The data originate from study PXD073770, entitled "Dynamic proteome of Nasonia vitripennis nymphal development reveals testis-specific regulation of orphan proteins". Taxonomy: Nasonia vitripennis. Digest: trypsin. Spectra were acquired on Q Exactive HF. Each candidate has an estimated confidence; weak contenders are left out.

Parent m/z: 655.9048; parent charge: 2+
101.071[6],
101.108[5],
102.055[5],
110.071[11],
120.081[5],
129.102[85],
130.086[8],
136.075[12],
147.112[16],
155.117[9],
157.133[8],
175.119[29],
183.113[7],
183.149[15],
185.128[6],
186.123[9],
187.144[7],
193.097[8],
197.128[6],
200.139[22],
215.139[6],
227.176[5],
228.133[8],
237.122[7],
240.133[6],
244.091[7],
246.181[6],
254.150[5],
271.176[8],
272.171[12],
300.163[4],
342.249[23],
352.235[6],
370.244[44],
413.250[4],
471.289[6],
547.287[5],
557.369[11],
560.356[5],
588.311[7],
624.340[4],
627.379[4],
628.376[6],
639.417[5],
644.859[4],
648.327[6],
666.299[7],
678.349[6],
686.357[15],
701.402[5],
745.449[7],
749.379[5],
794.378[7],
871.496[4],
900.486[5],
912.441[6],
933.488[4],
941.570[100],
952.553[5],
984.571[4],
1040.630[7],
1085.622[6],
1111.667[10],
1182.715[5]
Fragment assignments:
147.112  y1
246.181  y2
557.369  y5
745.449  y7
941.570  y9
471.289  y9(2+)
1040.630  y10
1111.667  y11
1182.715  y12
200.139  b2
271.176  b3
370.244  b4
952.553  b10
129.102  y1-H2O
130.086  y1-NH3
183.113  b2-NH3
254.150  b3-NH3
352.235  b4-H2O
101.108  a1
342.249  a4
Ranked matches: {"KAAVPVSTPTIVK": "secure, 99%"}
Mods: none
Theoretical neutral mass: 1309.7969 Da
Intensity explained: 55%
Bond coverage: 9 of 12
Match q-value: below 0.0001